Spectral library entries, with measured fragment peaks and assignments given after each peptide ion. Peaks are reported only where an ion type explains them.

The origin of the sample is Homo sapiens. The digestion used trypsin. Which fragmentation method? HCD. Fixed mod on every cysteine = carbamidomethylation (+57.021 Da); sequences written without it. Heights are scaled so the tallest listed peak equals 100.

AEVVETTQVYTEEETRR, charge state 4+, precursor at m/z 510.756
	101.072=16.5 imm. Q
	102.056=36.7 imm. E
	136.076=66.0 imm. Y
	171.150=24.1 internal VV-28
	173.093=41.6 a2
	175.120=36.0 y1
	199.145=12.6 internal VV
	201.088=61.9 b2
	201.124=20.8 internal EV-28
	229.119=22.8 internal EV
	230.114=6.1 internal TQ
	300.156=24.1 b3
	345.681=7.1 y5(2+)
	399.227=7.7 b4
	410.204=9.3 y6(2+)
	460.728=39.3 y7(2+)
	533.257=7.1 y8-18(2+)
	542.259=100.0 y8(2+)
	591.793=68.0 y9(2+)
	611.305=6.8 b6-18
	646.816=6.8 y10-18(2+)
	647.311=31.8 y10-17(2+)
	655.824=38.8 y10(2+)
	706.354=8.4 y11(2+)
	756.872=14.3 y12(2+)
	812.386=12.8 y13-18(2+)
	821.393=20.7 y13(2+)
	903.418=5.7 y7-17
Est. probability: 0.99

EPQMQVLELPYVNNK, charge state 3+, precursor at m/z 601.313
	129.103=14.5 y1-18
	130.087=1.5 y1-17
	136.077=7.1 imm. Y
	147.114=6.6 y1
	185.166=1.8 internal VL-28
	209.094=7.4 b2-18
	211.146=1.2 internal LP
	213.159=1.4 internal VL
	214.120=2.4 internal VN
	215.140=8.2 internal LE-28
	226.120=12.2 internal PQ
	228.135=2.3 internal QV
	229.094=1.6 internal NN
	233.129=25.0 internal PY-28
	235.145=2.1 internal YV-28
	243.134=12.4 internal LE
	244.131=7.3 y2-17
	260.108=7.4 internal QM
	261.125=30.4 internal PY
	261.157=25.7 y2
	263.140=1.9 internal YV
	337.152=61.3 b3-18
	355.165=2.1 b3
	358.174=8.8 y3-17
	360.193=11.7 internal PYV
	367.697=52.6 y6(2+)
	375.202=24.3 y3
	388.167=9.7 internal QMQ
	457.240=3.0 y4-17
	468.194=16.6 b4-18
	474.274=24.3 y4
	485.221=17.5 internal PQMQ
	584.290=7.6 internal PQMQV
	588.279=1.8 internal PYVNN
	596.252=29.2 b5-18
	614.261=17.0 b5
	620.313=2.5 y5-17
	637.333=28.6 y5
	695.321=44.6 b6-18
	713.332=34.6 b6
	717.360=11.3 y6-17
	734.386=100.0 y6
	808.407=6.4 b7-18
	826.422=16.1 b7
	847.473=8.4 y7
	955.460=18.6 b8
	958.505=2.3 y8-18
	976.520=8.3 y8
Est. probability: 0.99